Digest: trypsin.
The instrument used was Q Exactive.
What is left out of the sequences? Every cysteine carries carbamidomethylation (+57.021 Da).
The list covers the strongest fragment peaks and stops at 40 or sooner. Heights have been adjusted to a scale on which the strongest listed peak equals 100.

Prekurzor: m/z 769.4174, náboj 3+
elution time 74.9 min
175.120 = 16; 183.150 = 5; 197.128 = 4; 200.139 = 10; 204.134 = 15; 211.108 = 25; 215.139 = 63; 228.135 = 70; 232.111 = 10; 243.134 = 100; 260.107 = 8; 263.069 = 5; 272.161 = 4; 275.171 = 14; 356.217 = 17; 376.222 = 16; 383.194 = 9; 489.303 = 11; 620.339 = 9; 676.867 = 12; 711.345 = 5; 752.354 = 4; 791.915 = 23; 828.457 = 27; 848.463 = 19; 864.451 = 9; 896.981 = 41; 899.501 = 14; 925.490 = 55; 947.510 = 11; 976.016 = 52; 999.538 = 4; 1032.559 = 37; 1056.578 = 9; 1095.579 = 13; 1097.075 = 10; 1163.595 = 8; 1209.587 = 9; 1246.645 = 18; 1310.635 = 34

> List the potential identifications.
#1 IELTGPITETRPPLVANEAER (prob. 99%)

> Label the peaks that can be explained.
- b2, 243.134
- a2, 215.139
- y17(2+), 925.490
- y18(2+), 976.016
- y16(2+), 896.981
- y19(2+), 1032.559
- y14(2+), 791.915
- y15(2+), 848.463
- b3, 356.217
- y1, 175.120
- y10, 1095.579
- y12(2+), 676.867
- y20(2+), 1097.075
- int LTG, 272.161

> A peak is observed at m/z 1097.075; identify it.
Peak m/z 1097.075 -> y20(2+): the last 20 residues (ELTGPITETRPPLVANEAER), charge 2+.